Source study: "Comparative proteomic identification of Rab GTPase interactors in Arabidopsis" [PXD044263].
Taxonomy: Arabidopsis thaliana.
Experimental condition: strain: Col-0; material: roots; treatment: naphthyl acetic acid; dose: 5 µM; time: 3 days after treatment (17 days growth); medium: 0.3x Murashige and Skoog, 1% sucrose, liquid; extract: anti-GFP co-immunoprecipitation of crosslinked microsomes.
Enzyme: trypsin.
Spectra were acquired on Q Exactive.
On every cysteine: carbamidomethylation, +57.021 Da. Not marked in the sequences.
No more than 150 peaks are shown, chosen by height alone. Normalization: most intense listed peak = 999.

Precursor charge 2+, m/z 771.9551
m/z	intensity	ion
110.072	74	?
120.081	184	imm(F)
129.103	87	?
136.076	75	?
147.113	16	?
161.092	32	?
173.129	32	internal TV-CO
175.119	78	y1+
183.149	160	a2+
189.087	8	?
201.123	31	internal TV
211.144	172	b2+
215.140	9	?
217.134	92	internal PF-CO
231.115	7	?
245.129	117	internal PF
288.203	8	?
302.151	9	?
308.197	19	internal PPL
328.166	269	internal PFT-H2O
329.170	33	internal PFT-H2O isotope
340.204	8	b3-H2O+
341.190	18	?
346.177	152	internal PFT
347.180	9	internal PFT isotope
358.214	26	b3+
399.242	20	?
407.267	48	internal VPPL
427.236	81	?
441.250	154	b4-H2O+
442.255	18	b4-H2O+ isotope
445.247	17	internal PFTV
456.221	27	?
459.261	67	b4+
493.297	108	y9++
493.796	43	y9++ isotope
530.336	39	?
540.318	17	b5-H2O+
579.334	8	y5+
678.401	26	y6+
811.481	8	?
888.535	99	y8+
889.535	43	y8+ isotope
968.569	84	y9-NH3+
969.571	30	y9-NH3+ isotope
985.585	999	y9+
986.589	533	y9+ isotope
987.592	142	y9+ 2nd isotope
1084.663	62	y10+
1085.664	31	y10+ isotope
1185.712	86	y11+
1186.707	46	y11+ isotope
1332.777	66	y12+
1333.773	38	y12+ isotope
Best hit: LPFTVPPLVFSAVR
How sure: 0.99
Other candidates: -
Mods: none
Elemental formula: C76H119N17O17
Intensity explained: 89%
Bonds covered: 8 of 13
Precursor neutral mass: 1541.896 Da
Stretches of unproven order: L1-P2, P7-L8, F10-V13